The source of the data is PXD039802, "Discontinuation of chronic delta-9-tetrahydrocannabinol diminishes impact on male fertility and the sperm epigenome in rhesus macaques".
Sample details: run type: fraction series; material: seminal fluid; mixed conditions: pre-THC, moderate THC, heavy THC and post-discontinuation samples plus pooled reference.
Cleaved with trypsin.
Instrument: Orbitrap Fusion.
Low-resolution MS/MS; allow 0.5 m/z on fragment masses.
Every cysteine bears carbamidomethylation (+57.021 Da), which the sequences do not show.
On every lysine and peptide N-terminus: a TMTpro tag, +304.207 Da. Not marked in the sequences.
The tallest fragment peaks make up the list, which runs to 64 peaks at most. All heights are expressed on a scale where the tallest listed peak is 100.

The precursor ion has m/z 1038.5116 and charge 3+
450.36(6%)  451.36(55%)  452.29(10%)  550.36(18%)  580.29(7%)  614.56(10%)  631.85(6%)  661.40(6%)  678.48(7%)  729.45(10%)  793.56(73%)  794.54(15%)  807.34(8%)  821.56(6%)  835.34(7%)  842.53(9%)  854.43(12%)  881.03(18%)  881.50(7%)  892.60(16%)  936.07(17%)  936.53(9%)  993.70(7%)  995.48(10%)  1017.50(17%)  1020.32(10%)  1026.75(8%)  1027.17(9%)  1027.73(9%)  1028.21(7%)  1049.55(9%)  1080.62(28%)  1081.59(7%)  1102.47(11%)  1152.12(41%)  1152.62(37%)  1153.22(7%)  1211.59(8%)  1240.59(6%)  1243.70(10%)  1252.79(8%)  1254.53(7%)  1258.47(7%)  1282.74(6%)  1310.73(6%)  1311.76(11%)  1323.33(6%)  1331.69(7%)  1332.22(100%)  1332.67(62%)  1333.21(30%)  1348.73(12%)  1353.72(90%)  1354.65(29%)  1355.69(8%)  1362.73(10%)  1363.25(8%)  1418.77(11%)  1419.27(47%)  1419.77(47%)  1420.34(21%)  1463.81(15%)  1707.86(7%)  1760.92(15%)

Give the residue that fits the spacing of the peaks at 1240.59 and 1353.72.
Delta = 113.13; match: leucine or isoleucine (L/I) (residue mass 113.08).

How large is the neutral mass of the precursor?
First m/z − 1.00728, then × 3: 3112.513 Da.

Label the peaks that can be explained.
{"y1": 451.36, "y2": 550.36, "y4": 793.56, "y5": 892.60, "y6": 993.70, "y7": 1080.62, "y8": 1243.70, "y12": 1760.92, "y12^2": 881.03, "b6": 807.34, "b10": 1240.59, "b11": 1353.72, "b14": 1707.86, "b14^2": 854.43, "b15^2": 936.07, "b21^2": 1282.74, "b22^2": 1332.22, "b18-H2O^2": 1102.47, "b19-H2O^2": 1152.12, "b22-H2O^2": 1323.33, "b16^2 or y14^2": 1017.50, "y1 isotope": 452.29, "y4 isotope": 794.54, "y7 isotope": 1081.59, "b11 isotope": 1354.65}

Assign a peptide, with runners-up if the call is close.
SGAGTEDSACIPWAYYSTVDQVK (confident, 99%)

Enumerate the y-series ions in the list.
y1, y2, y4, y5, y6, y7, y8 and y12.